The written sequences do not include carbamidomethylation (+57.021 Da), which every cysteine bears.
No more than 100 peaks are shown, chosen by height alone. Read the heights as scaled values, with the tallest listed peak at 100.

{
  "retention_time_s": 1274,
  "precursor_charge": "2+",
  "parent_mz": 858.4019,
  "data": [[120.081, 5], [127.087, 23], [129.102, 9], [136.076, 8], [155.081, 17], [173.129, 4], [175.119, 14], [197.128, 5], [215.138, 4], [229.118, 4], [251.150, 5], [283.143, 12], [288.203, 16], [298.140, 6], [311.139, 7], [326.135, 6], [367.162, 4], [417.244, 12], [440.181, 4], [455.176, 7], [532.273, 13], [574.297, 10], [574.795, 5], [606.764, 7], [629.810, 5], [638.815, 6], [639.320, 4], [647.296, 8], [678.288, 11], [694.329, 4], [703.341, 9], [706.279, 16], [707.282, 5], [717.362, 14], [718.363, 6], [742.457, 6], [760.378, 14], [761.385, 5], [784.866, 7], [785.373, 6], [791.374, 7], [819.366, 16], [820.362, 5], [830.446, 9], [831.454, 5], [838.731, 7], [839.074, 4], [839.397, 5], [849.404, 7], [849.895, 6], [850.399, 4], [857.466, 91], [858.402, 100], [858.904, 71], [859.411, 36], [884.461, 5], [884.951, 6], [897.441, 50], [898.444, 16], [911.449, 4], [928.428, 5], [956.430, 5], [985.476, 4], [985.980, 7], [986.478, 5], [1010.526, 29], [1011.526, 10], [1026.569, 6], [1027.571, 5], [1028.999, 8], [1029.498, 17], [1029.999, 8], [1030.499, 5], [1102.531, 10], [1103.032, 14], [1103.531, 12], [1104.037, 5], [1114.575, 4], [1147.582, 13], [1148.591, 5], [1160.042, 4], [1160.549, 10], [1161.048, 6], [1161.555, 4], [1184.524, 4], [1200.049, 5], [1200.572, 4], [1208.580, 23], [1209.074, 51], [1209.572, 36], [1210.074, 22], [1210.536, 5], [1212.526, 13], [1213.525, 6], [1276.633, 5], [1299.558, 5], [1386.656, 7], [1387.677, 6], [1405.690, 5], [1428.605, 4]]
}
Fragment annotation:
175.119: y1
288.203: y2
417.244: y3
532.273: y4
647.296: y5
760.378: y6
897.441: y7
1010.526: y8
1147.582: y9
574.297: y9^2+
1276.633: y10
638.815: y10^2+
703.341: y11^2+
784.866: y12^2+
311.139: b2
440.181: b3
706.279: b5
819.366: b6
956.430: b7
1184.524: b9
1299.558: b10
1428.605: b11
629.810: y10-H2O^2+
1387.677: y11-H2O
694.329: y11-H2O^2+
283.143: a2
678.288: a5
791.374: a6
928.428: a7
849.404: prec-H2O^2+
849.895: prec-NH3^2+
858.402: prec^2+
229.118: int. LD
251.150: int. HL
120.081: immonium F
136.076: immonium Y
574.795: y9^2+ M+1
639.320: y10^2+ M+1
707.282: b5 M+1
761.385: y6 M+1
785.373: y12^2+ M+1
820.362: b6 M+1
850.399: prec-NH3^2+ M+1
858.904: prec^2+ M+1
859.411: prec^2+ M+2
898.444: y7 M+1
1011.526: y8 M+1
1148.591: y9 M+1
What it could be:
1. FYEEHLHLDDEIR, 0.99
Modifications: none | Chemical formula: C77H110N20O25 | Share of listed intensity explained: 52% | From protein: Acireductone dioxygenase (ADI1, Q9BV57) | Protein's organism: Homo sapiens | Neutral mass: 1714.789 Da

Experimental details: The sample was prepared from Homo sapiens. Conditions of this sample: run type: fraction series; strain: Hep3B; material: cells; health: hepatocellular carcinoma; method: Q Exactive, data-dependent LC-MS/MS; fraction: fraction 23. Fragmentation mode: HCD.